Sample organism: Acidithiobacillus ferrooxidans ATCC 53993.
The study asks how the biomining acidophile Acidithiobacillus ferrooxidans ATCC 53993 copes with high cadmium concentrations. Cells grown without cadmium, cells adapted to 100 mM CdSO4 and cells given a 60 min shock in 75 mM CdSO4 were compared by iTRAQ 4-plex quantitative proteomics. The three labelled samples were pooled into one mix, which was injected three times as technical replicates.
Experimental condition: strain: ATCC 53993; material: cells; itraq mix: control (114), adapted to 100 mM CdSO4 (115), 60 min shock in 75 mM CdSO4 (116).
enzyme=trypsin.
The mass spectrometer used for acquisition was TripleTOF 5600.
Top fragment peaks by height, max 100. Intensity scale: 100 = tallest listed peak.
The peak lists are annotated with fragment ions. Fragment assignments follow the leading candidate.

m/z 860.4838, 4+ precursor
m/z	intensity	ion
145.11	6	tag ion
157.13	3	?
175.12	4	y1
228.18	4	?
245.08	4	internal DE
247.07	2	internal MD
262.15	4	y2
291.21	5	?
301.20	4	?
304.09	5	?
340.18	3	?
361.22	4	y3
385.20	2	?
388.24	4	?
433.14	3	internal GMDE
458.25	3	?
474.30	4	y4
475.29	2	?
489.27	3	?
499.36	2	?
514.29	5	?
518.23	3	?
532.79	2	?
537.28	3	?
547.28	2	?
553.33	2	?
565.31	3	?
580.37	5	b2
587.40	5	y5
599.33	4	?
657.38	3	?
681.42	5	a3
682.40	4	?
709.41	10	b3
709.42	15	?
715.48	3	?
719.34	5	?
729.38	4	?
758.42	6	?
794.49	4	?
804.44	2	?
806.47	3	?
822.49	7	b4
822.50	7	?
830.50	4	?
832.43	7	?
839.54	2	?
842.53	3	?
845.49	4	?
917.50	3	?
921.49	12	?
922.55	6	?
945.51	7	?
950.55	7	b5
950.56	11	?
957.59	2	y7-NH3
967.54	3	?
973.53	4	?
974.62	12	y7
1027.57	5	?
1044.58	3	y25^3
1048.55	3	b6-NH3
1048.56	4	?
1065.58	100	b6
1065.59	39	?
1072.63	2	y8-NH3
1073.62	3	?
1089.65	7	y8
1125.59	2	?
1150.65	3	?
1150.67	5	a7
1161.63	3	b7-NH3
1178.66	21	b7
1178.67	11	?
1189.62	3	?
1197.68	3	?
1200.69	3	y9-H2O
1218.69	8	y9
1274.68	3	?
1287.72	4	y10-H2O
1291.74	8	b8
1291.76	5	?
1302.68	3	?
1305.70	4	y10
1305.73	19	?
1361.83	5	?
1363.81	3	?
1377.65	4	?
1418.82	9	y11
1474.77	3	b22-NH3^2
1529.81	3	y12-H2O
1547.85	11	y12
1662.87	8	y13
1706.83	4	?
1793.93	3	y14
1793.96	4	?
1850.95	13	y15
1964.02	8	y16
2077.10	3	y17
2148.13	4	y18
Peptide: [+144.1021]-YK[+144.1021]ELQDIIAILGMDELSEDDK[+144.1021]LLVSR
Est. probability: 99%
PTMs: an iTRAQ 4-plex tag on the N-terminus, an iTRAQ 4-plex tag on K2 and an iTRAQ 4-plex tag on K21
Formula: C144[13C]9H256N35[15N]3O48S
Matched intensity: 51%
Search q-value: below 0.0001
Protein's organism: Acidithiobacillus ferrooxidans
Observed mass: 3437.906 Da
Order taken from the database: D20-K21